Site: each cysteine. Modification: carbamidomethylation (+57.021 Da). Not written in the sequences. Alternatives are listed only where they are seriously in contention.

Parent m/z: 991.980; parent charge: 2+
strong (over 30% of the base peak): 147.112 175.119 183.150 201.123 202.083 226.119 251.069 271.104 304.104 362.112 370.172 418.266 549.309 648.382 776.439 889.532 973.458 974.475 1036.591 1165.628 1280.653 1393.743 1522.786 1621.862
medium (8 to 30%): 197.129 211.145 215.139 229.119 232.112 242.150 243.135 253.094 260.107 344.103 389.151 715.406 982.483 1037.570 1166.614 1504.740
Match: NSCVELDEFLQVMSAIK
Confidence: very high
Formula: C85H139N21O29S2; Monoisotopic mass: 1981.9489 Da; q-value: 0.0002; Order taken from the database: N1-S2, S14-I16
Assignments:
* 147.112 = y1
* 201.123 = internal VE-CO
* 202.083 = b2
* 215.139 = internal EL-CO
* 229.119 = internal VE
* 232.112 = internal CV-CO
* 242.150 = internal LQ
* 243.135 = internal EL
* 260.107 = internal CV
* 344.103 = b3-H2O
* 362.112 = b3
* 389.151 = internal CVE
* 418.266 = y4
* 549.309 = y5
* 648.382 = y6
* 776.439 = y7
* 889.532 = y8
* 1036.591 = y9
* 1165.628 = y10
* 1280.653 = y11
* 1393.743 = y12
* 1522.786 = y13
* 1621.862 = y14

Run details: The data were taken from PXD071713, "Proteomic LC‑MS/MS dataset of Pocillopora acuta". Material from Pocillopora acuta was analysed. Sample conditions: material: whole larvae (pool of 10); time: planula larva. Cleavage enzyme: trypsin. Mass spectrometer Q Exactive HF, fragmentation HCD.